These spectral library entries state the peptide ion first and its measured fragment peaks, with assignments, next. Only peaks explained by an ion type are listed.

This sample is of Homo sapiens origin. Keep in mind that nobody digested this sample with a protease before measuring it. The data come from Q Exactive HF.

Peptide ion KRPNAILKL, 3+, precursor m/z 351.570
(132.102,25%) (y1)
(157.134,5%) (int AI-CO)
(184.108,2%) (int PN-CO)
(185.129,2%) (int AI)
(212.104,5%) (int PN)
(242.187,27%) (y2-H2O)
(243.171,10%) (y2-NH3)
(260.198,45%) (y2)
(268.178,36%) (b2-NH3)
(283.141,10%) (int PNA)
(285.204,4%) (b2)
(299.172,4%) (int NAI)
(368.205,2%) (int RPN)
(373.282,25%) (y3)
(396.225,7%) (int PNAI)
(439.243,7%) (int RPNA)
(479.274,50%) (b4-NH3)
(486.367,6%) (y4)
(496.301,8%) (b4)
(539.343,33%) (a5)
(550.311,100%) (b5-NH3)
(557.404,4%) (y5)
(567.338,43%) (b5)
(652.427,74%) (a6)
(663.396,46%) (b6-NH3)
(671.446,2%) (y6)
(680.422,44%) (b6)
(751.473,4%) (y7-NH3)
(765.512,28%) (a7)
(768.500,7%) (y7)
(776.481,15%) (b7-NH3)
(793.507,24%) (b7)
(907.575,8%) (y8-NH3)
(924.601,6%) (y8)
Conf.: 99%

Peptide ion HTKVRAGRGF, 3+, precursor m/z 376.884
(110.072,42%) (Imm-H)
(120.081,4%) (Imm-F)
(166.087,1%) (y1)
(211.120,1%) (a2)
(223.109,1%) (y2)
(230.151,1%) (int TK)
(239.115,3%) (b2)
(436.232,1%) (y4)
(487.290,3%) (y9-H2O++)
(507.269,6%) (y5)
(646.345,4%) (y6-NH3)
(745.413,9%) (y7-NH3)
(762.439,4%) (y7)
(873.509,7%) (y8-NH3)
(890.534,25%) (y8)
(906.540,1%) (b8)
(946.535,4%) (b9-NH3)
(963.562,21%) (b9)
(974.555,14%) (y9-NH3)
(991.583,100%) (y9)
(1128.642,46%) (precursor)
Conf.: 99%

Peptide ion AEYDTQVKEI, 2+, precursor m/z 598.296
(101.071,2%) (Imm-Q)
(102.055,8%) (Imm-E)
(132.102,8%) (y1)
(136.076,34%) (Imm-Y)
(173.093,60%) (a2)
(201.088,58%) (b2)
(217.083,1%) (int DT)
(228.135,1%) (int QV)
(228.171,6%) (int VK)
(230.114,6%) (int TQ)
(240.135,5%) (int KE-H2O)
(243.135,17%) (y2-H2O)
(251.103,4%) (int YD-CO)
(258.146,2%) (int KE)
(261.145,3%) (y2)
(265.119,3%) (int EY-CO)
(275.104,2%) (int EY-H2O)
(279.098,10%) (int YD)
(293.114,2%) (int EY)
(327.131,2%) (int DTQ-H2O)
(329.183,5%) (int TQV)
(345.142,6%) (int DTQ)
(357.214,3%) (int VKE)
(362.136,2%) (int YDT-H2O)
(364.152,5%) (b3)
(380.147,4%) (int YDT)
(389.241,38%) (y3)
(390.131,2%) (int EYD-H2O)
(408.141,1%) (int EYD)
(444.210,8%) (int DTQV)
(457.279,2%) (int TQVK)
(470.298,1%) (y4-H2O)
(479.179,4%) (b4)
(485.273,2%) (int QVKE)
(488.309,17%) (y4)
(508.205,10%) (int YDTQ)
(562.216,2%) (b5-H2O)
(580.227,4%) (b5)
(616.369,9%) (y5)
(690.276,3%) (b6-H2O)
(708.286,6%) (b6)
(717.417,28%) (y6)
(789.344,3%) (b7-H2O)
(807.354,13%) (b7)
(814.433,6%) (y7-H2O)
(832.444,38%) (y7)
(977.496,20%) (y8-H2O)
(995.507,100%) (y8)
(1046.477,3%) (b9-H2O)
(1064.492,17%) (b9)
(1106.537,5%) (y9-H2O)
(1124.548,5%) (y9)
Conf.: 99%

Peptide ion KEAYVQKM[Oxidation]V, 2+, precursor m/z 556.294
(201.124,2%) (y2-CH4SO)
(240.135,6%) (b2-H2O)
(258.145,2%) (b2)
(265.122,6%) (y2)
(329.183,2%) (b3)
(393.218,5%) (y3)
(492.247,2%) (b4)
(503.267,2%) (y4-H2O)
(504.250,1%) (y4-NH3)
(521.277,4%) (y4)
(547.291,1%) (precursor-H2O++)
(563.320,2%) (a5)
(591.316,5%) (b5)
(620.345,4%) (y5)
(702.348,2%) (b6-NH3)
(719.375,5%) (b6)
(783.409,4%) (y6)
(790.448,3%) (y7-CH4SO)
(830.445,2%) (b7-NH3)
(847.470,21%) (b7)
(854.447,10%) (y7)
(919.491,4%) (y8-CH4SO)
(930.506,3%) (b8-CH4SO)
(965.480,1%) (y8-H2O)
(976.495,2%) (b8-H2O)
(983.489,9%) (y8)
(994.505,5%) (b8)
(1111.584,100%) (precursor)
Conf.: 99%

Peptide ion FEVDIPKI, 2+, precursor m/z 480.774
(102.055,2%) (Imm-E)
(120.081,58%) (Imm-F)
(132.102,5%) (y1)
(226.155,52%) (int PK)
(249.124,81%) (a2)
(260.197,9%) (y2)
(277.119,51%) (b2)
(339.240,4%) (y3-H2O)
(357.250,100%) (y3)
(376.189,4%) (b3)
(470.335,13%) (y4)
(491.215,8%) (b4)
(585.362,24%) (y5)
(684.431,78%) (y6)
(795.461,5%) (y7-H2O)
(813.474,32%) (y7)
Conf.: 99%